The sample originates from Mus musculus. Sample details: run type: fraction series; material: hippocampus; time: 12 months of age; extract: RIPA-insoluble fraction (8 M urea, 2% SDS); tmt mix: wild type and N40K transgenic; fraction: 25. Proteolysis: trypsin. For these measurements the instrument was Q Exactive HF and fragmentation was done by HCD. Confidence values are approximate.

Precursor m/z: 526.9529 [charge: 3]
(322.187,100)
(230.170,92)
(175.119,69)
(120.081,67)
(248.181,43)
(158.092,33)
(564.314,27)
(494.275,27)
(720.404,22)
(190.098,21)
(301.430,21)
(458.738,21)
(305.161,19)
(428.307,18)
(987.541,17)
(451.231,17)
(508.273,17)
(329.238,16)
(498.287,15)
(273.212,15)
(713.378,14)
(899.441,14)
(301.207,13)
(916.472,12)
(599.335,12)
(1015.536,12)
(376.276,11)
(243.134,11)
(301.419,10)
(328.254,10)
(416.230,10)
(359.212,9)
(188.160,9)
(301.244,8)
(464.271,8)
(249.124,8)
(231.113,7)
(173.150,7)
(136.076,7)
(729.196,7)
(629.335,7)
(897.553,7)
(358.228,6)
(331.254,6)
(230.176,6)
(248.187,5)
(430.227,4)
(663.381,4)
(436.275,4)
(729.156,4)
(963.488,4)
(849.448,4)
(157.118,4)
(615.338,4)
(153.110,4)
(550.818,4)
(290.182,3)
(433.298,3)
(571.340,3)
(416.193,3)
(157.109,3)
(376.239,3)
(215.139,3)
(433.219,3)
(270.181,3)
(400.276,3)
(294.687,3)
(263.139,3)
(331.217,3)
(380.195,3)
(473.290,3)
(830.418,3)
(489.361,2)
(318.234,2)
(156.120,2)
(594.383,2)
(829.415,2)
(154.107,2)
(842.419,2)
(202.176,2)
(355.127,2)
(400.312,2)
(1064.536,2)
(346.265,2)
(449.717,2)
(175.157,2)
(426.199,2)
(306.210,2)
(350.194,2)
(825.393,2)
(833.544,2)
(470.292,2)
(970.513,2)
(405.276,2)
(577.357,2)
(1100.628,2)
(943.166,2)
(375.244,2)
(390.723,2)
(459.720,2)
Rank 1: (+229.16)-ERTNEGVIEFR [0.99]
PTMs: a TMT 6/10/11-plex tag on the N-terminus
Calculated monoisotopic mass: 1577.8365 Da
Explained intensity: 61%
Bonds covered: 10 of 10
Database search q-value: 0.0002
Protein: Serine/arginine-rich splicing factor 6 (Srsf6, Q3TWW8)
Location: 144-154
Organism: Mus musculus
Order not fixed by the main ion series: none
Labelled peaks: 175.119 y1, 322.187 y2, 451.231 y3, 564.314 y4, 663.381 y5, 720.404 y6, 849.448 y7, 963.488 y8, 1064.536 y9, 359.212 b1, 430.227 b5^2, 916.472 b6, 458.738 b6^2, 1015.536 b7, 508.273 b7^2, 629.335 b9^2, 157.109 y1-18, 158.092 y1-17, 305.161 y2-17, 433.219 y3-18, 498.287 b2-17, 599.335 b3-17, 713.378 b4-17, 842.419 b5-17, 899.441 b6-17, 331.217 a1, 987.541 a7, 215.139 internal IE-28, 243.134 internal IE, 270.181 internal GVI, 120.081 imm F, 230.170 tag ion